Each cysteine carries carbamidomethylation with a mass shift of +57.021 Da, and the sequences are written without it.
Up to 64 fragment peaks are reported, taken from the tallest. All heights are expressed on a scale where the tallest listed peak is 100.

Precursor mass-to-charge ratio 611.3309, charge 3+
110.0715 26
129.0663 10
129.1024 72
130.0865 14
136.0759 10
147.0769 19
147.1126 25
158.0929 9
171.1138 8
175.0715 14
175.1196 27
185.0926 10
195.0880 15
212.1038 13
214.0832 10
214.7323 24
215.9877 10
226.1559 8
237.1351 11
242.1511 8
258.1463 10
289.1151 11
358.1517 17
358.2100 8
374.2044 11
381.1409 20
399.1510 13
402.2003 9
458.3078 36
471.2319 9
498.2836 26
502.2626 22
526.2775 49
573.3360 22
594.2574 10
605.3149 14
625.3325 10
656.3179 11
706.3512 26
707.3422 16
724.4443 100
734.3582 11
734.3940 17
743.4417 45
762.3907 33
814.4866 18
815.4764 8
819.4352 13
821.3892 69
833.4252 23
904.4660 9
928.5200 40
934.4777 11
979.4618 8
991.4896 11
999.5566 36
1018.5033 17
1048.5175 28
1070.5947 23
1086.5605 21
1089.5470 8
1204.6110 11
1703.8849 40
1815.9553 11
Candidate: KPAEQAHAANAGLDIAVR - confident
Mods: none
Calculated monoisotopic mass: 1830.9700 Da
Share of listed intensity explained: 35%
Cleavages seen: 11 of 17
Taxon: Brachypodium distachyon
Order not shown by the fragments: A3-A6, G12-L13, I15-V17
Peaks accounted for:
175.1196 y1
458.3078 y4
573.3360 y5
743.4417 y7
814.4866 y8
928.5200 y9
999.5566 y10
1070.5947 y11
1703.8849 y17
226.1559 b2
625.3325 b6
762.3907 b7
833.4252 b8
904.4660 b9
1018.5033 b10
1089.5470 b11
158.0929 y1-NH3
734.3940 a7
242.1511 internal AGL
110.0715 H immonium

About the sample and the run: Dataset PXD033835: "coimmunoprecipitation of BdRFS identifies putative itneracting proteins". Sample organism: Brachypodium distachyon. Co-IP eluates run briefly on 12.5% SDS-PAGE, excised as single band, reduced, alkylated, in-gel trypsin digested; nanoLC on C18 PepMap 25 cm, 30 min gradient; Q Exactive HF-X top-15 DDA with HCD. Sample conditions: material: leaf; health: healthy; extract: co-immunoprecipitation eluate, in-gel trypsin digest. For digestion, trypsin was used. Note that fragments of known charge are reported as if singly charged.